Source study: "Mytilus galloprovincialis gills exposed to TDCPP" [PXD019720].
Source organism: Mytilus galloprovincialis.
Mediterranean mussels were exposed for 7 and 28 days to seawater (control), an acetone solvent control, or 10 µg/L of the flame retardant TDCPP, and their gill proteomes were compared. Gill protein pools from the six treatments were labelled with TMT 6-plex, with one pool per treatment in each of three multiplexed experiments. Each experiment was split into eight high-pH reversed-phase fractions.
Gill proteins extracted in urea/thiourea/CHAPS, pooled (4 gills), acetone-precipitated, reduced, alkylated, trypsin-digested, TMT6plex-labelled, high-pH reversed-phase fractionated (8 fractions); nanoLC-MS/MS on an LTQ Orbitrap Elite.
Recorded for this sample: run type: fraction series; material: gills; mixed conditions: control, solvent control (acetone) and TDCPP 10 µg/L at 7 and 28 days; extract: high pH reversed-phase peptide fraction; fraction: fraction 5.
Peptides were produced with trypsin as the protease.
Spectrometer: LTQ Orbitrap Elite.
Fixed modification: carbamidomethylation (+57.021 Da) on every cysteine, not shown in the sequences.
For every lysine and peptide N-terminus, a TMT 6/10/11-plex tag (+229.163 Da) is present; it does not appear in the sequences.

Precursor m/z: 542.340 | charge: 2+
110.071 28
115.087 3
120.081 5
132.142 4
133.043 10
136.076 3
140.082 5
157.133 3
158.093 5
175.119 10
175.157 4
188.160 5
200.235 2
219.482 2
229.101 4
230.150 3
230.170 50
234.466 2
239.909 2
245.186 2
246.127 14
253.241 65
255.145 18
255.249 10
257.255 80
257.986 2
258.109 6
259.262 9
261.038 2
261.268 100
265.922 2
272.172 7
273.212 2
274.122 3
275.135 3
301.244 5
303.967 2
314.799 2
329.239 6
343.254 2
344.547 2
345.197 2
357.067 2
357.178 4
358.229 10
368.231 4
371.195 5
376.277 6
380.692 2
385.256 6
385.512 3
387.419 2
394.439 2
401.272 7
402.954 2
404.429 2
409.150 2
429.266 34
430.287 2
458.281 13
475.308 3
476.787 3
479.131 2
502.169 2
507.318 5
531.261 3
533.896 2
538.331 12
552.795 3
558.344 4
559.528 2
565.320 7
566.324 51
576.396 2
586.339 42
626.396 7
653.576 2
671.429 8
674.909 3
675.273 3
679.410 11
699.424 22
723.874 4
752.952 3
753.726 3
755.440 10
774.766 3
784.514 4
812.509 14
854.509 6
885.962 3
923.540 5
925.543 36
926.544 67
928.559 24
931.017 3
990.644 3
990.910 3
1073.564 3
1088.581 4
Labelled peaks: 175.12 y1, 272.17 y2, 385.26 y3, 626.40 y5, 755.44 y6, 329.24 b1, 458.28 b2, 586.34 b3, 699.42 b4, 812.51 b5, 158.09 y1-17, 255.15 y2-17, 368.23 y3-17, 301.24 a1, 430.29 a2, 558.34 a3, 671.43 a4, 784.51 a5, 230.17 cleaved tag
Ranked matches:
  VEQILPR, probability 0.98
Elemental formula: C46[13C]4H87N12[15N]O13 | Matched intensity: 24% | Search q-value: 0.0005 | Measured neutral mass: 1082.665 Da